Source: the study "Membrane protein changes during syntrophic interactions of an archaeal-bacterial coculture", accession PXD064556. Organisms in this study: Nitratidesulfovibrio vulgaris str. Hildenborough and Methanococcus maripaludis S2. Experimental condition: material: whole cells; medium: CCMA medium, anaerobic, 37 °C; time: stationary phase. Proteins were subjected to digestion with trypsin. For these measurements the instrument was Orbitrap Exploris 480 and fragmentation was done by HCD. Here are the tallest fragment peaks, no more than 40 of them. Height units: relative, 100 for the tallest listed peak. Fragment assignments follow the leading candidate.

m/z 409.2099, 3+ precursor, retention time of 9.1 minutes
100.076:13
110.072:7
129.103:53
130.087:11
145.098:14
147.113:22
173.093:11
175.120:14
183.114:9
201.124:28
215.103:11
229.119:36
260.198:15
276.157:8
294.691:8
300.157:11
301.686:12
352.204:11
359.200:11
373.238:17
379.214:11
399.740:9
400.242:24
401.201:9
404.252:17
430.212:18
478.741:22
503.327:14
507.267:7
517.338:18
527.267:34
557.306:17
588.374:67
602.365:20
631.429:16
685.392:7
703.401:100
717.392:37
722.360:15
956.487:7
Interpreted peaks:
* 175.120 = y1 +R
* 507.267 = y4 +GFQ
* 722.360 = y6 +NT
* 430.212 = y7^2+ +H
* 956.487 = y8 +P
* 478.741 = y8^2+
* 527.267 = y9^2+ +P
* 173.093 = b2 +AT
* 145.098 = a2
* 110.072 = imm. H
Assignment: ATPPHNTGFQR, probability 99%
Modifications: none | Chemical formula: C53H80N18O16 | Precursor mass error: +6.4 ppm | Bonds covered: 6 of 10 | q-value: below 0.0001 | Protein: Homoserine dehydrogenase (hom, Q72DN9) | Residues: 319-329 | Observed mass: 1224.608 Da